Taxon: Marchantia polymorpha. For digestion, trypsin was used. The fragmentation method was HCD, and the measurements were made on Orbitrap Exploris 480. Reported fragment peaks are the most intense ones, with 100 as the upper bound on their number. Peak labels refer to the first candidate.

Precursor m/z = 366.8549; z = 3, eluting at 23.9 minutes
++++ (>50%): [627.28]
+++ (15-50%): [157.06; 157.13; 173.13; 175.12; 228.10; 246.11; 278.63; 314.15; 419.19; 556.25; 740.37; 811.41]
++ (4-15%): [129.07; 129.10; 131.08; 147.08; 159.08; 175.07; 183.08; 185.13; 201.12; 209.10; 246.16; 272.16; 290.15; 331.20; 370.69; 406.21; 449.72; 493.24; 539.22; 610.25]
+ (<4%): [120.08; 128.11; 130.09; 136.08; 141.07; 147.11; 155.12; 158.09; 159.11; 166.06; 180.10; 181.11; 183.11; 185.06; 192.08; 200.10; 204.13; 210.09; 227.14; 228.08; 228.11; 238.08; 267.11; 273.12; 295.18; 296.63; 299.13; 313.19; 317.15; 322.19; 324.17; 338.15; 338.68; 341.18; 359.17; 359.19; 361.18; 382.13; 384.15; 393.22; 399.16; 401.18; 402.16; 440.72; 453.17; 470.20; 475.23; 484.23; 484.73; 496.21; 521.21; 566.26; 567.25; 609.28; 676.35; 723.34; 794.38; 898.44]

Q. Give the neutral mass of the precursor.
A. Result 1097.543 Da; calc: (m/z − 1.00728) × 3.

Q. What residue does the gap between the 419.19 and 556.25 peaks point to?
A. Between the peaks lies a gap of 137.06, matching histidine (H), for which the residue mass is 137.06.

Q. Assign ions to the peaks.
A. {"int SA-CO": 131.08, "int SA-H2O": 141.07, "int SS-CO": 147.08, "int SS-H2O": 157.06, "int AI-CO": 157.13, "y1-NH3+": 158.09, "int SA": 159.08, "a2+": 173.13, "int SS": 175.07, "y1+": 175.12, "int AH-CO": 181.11, "b2-H2O+": 183.11, "int AI": 185.13, "b2+": 201.12, "int AH": 209.10, "int SSA-H2O": 228.10, "int SSA": 246.11, "int HE": 267.11, "int SAI": 272.16, "y2-NH3+": 273.12, "y4++": 278.63, "y2+": 290.15, "y5++": 314.15, "int IAH": 322.19, "a4+": 331.20, "int AHE": 338.15, "b4-H2O+": 341.18, "b4+": 359.19, "p-NH3+++": 361.18, "y6++": 370.69, "int HED": 382.13, "y3-H2O+": 401.18, "y3-NH3+": 402.16, "y7++": 406.21, "y3+": 419.19, "y8-H2O++": 440.72, "y8++": 449.72, "int AHED": 453.17, "y9-H2O++": 484.23, "y9-H2O++ 13C": 484.73, "y9++": 493.24, "y4-NH3+": 539.22, "y4+": 556.25, "y5-NH3+": 610.25, "y5+": 627.28, "y6-NH3+": 723.34, "y6+": 740.37, "y7-NH3+": 794.38, "y7+": 811.41, "y8+": 898.44}

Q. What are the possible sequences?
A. ISSAIAHEDR (confidence 99%)

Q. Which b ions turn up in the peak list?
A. b2 and b4.

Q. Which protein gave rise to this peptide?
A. Zinc-ribbon domain-containing protein (Mp_1g20340, A0AAF6AS88), residues 407 to 416 (shared; other genes: 1).